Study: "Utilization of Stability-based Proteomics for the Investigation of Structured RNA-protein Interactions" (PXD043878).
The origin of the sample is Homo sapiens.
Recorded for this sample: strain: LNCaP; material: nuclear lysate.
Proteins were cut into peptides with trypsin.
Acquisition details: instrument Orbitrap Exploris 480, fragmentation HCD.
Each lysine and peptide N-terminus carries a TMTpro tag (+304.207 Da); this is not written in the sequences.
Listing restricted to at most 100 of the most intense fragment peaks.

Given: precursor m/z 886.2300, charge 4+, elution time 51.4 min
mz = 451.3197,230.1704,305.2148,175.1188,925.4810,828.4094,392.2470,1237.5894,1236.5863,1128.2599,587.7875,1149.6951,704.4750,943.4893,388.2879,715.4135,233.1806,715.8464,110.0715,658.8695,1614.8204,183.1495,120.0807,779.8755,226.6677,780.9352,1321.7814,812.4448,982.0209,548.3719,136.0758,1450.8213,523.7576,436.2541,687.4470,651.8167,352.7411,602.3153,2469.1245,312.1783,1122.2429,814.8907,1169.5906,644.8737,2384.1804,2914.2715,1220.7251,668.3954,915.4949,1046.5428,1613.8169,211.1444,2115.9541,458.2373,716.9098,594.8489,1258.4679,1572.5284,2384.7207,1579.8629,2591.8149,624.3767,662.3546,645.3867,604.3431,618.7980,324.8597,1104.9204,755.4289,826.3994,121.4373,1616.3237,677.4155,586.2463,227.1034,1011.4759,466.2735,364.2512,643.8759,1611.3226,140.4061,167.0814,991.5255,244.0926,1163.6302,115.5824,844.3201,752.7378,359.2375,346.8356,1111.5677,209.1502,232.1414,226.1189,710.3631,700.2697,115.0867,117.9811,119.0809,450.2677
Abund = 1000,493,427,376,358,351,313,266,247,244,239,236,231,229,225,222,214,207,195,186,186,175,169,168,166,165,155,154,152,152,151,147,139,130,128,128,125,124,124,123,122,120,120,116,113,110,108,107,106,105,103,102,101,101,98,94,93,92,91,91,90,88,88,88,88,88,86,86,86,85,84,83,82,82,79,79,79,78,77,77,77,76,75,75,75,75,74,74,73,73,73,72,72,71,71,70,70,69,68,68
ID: SFSKEELMSSDLEETAGSTSIPKR (firm, 99%)
Mods: only the fixed ones
Chemical formula: C134[13C]21H256N32[15N]6O52S
Error: +3.0 ppm
Cleavages seen: 12 of 23
Protein match: Nucleolar protein 56 (NOP56, O00567)
Protein's organism: Homo sapiens
Identified fragments:
mz,ion
175.12,y1+
704.48,y3+
352.74,y3++
1149.70,y8+
1220.73,y9+
1321.78,y10+
1450.82,y11+
1579.86,y12+
991.53,y16++
392.25,b1+
658.87,b6++
715.41,b7++
780.94,b8++
925.48,b11++
982.02,b12++
1046.54,b13++
687.45,y3-NH3+
716.91,y11-H2O++
1169.59,y19-NH3++
364.25,a1+
120.08,immonium F
305.21,tag ion